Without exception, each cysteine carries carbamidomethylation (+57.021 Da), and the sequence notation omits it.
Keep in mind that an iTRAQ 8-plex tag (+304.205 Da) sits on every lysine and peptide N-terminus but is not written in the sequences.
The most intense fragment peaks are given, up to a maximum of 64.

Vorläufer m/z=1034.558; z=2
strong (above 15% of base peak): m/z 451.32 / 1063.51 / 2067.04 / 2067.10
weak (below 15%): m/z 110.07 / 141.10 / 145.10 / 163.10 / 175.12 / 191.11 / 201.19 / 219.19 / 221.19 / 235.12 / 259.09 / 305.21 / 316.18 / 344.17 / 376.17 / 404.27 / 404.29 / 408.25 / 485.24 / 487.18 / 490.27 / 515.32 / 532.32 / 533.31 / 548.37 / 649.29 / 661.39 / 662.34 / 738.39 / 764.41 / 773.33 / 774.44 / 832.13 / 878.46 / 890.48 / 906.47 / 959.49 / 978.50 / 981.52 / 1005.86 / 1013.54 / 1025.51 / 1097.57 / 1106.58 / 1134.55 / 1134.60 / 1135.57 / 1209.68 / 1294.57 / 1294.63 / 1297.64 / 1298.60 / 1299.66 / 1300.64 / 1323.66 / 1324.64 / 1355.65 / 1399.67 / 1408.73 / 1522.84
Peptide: VEQLCPFPYDLVQR
ID confidence: 0.90
Calculated monoisotopic mass: 2067.0766 Da; Share of listed intensity explained: 15%; Backbone bonds with an ion: 8 of 13; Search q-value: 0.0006; Precursor neutral mass: 2067.101 Da; Residues whose order the peaks leave open: P6-F7, P8-D10, L11-Q13
Fragment matches: y1 +R = 175.12, y4 +LVQ = 515.32, y7 +PYD = 890.48, y9 +PF = 1134.60, y10 +C = 1294.63, b1 +V = 404.29, b2 +E = 533.31, b3 +Q = 661.39, b6-H2O = 1013.54, whole tag = 305.21

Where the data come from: The sample under study is from Arachis hypogaea. Recorded for this sample: run type: fraction series; material: shell; extract: high-pH reversed-phase peptide fraction; itraq channels: mixed treatment conditions. The protein sample was treated with trypsin for digestion. The instrument in this experiment was TripleTOF 5600.